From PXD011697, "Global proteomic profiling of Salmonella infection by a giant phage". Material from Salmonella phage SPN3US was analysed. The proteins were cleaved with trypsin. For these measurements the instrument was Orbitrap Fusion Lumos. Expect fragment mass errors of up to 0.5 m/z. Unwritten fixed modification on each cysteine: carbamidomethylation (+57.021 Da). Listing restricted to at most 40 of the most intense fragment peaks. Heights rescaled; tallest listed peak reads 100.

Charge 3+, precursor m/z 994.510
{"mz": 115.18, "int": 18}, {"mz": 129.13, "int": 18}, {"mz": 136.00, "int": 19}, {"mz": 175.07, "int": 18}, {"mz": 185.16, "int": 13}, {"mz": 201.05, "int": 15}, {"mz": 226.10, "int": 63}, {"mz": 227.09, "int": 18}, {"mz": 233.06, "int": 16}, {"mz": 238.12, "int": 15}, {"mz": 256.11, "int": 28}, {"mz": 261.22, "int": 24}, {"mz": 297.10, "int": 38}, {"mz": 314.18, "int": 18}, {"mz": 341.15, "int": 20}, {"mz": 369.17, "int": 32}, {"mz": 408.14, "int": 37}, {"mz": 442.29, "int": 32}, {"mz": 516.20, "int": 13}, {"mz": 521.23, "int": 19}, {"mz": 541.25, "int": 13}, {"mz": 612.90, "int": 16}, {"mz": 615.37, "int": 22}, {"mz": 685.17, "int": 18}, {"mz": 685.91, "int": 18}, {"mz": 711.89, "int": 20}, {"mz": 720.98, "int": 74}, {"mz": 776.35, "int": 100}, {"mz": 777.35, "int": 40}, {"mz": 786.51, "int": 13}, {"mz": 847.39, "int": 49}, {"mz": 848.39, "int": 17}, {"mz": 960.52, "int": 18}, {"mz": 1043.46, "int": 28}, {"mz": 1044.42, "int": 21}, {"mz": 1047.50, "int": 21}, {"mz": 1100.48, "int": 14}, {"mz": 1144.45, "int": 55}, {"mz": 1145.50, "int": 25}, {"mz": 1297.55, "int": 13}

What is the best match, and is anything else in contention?
MTLLRPESDTPQAMLSYSLAPSALFNK
Confidence: very strong, 99%

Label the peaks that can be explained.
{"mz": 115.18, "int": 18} [?], {"mz": 129.13, "int": 18} [y1-H2O], {"mz": 136.00, "int": 19} [Y immonium], {"mz": 175.07, "int": 18} [?], {"mz": 185.16, "int": 13} [?], {"mz": 201.05, "int": 15} [?], {"mz": 226.10, "int": 63} [?], {"mz": 227.09, "int": 18} [?], {"mz": 233.06, "int": 16} [b2], {"mz": 238.12, "int": 15} [?], {"mz": 256.11, "int": 28} [?], {"mz": 261.22, "int": 24} [y2 or y4^2], {"mz": 297.10, "int": 38} [y5^2], {"mz": 314.18, "int": 18} [?], {"mz": 341.15, "int": 20} [?], {"mz": 369.17, "int": 32} [?], {"mz": 408.14, "int": 37} [y3], {"mz": 442.29, "int": 32} [?], {"mz": 516.20, "int": 13} [?], {"mz": 521.23, "int": 19} [y4], {"mz": 541.25, "int": 13} [?], {"mz": 612.90, "int": 16} [?], {"mz": 615.37, "int": 22} [b5], {"mz": 685.17, "int": 18} [b12^2], {"mz": 685.91, "int": 18} [?], {"mz": 711.89, "int": 20} [b13-H2O^2], {"mz": 720.98, "int": 74} [b13^2], {"mz": 776.35, "int": 100} [y7], {"mz": 777.35, "int": 40} [y7 iso1], {"mz": 786.51, "int": 13} [b14^2], {"mz": 847.39, "int": 49} [y8], {"mz": 848.39, "int": 17} [y8 iso1], {"mz": 960.52, "int": 18} [y9], {"mz": 1043.46, "int": 28} [b9], {"mz": 1044.42, "int": 21} [b9 iso1], {"mz": 1047.50, "int": 21} [y10], {"mz": 1100.48, "int": 14} [?], {"mz": 1144.45, "int": 55} [b10], {"mz": 1145.50, "int": 25} [b10 iso1], {"mz": 1297.55, "int": 13} [y12]

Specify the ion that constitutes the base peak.
Ion: y7. m/z: 776.35. Corresponds to the last 7 residues (PSALFNK), charge 1+.

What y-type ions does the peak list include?
y3, y4, y5, y7, y8, y9, y10 and y12.